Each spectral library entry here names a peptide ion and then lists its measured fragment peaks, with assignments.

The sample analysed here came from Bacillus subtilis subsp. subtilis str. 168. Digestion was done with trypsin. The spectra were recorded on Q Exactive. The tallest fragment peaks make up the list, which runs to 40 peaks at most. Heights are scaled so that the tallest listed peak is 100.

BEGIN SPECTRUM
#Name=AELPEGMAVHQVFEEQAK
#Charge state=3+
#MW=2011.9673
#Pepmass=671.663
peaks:
1700.809,16;
1214.599,5 [y10+];
1116.539,8;
1115.551,11 [y9+];
978.473,5 [y8+];
850.417,16 [y7+];
751.363,12 [y6+];
737.866,4;
722.328,4;
604.289,3 [y5+];
585.273,5 [int. PEGMAV];
558.279,4 [y9++];
557.277,4;
486.203,9 [int. PEGMA];
475.246,5 [y4+];
425.701,4;
346.209,4 [y3+];
314.170,5 [b3+];
293.113,20;
284.124,10 [int. PEG];
265.119,23;
247.110,4;
234.145,10;
227.103,13 [int. PE];
224.041,8;
218.150,12 [y2+];
201.087,100 [b2+];
199.108,14 [int. PE-CO];
192.069,9;
173.092,55 [a2+];
166.087,6;
157.134,4;
155.081,10;
147.113,13 [y1+];
136.076,50;
130.086,7 [y1-NH3+];
129.102,13 [y1-H2O+];
110.071,12 [Imm-H];
102.055,15 [Imm-E];
101.072,3 [Imm-Q]
END SPECTRUM
Estimated confidence: confident, 99%

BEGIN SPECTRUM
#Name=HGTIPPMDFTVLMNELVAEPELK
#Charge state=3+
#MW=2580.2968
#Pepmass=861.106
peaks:
1309.652,14 [b12+];
1299.727,30;
1272.653,10 [y11+];
1196.581,20 [b11+];
1186.649,46;
1178.563,18 [b11-H2O+];
1141.599,14 [y10+];
1079.497,10 [b10-H2O+];
1071.634,13;
958.533,15;
936.574,18;
898.523,14 [y8+];
849.393,24 [b8+];
785.437,25 [y7+];
734.365,12 [b7+];
686.371,30 [y6+];
671.284,10;
570.363,14;
540.252,20 [b10-H2O++];
486.294,77 [y4+];
421.171,29;
409.221,37 [b4+];
357.177,11 [int. NEL];
340.189,10 [int. PEL];
293.111,10;
292.129,13;
260.198,25 [y2+];
254.149,11;
244.094,11 [int. NE];
227.103,14 [int. EP];
217.137,21;
215.140,10 [int. TI];
201.124,12 [int. TV];
197.128,13 [int. TI-H2O];
159.092,21;
147.113,23 [y1+];
136.076,100;
129.102,23 [y1-H2O+];
120.081,50 [Imm-F];
104.054,10 [Imm-M]
END SPECTRUM
Estimated confidence: confident, 99%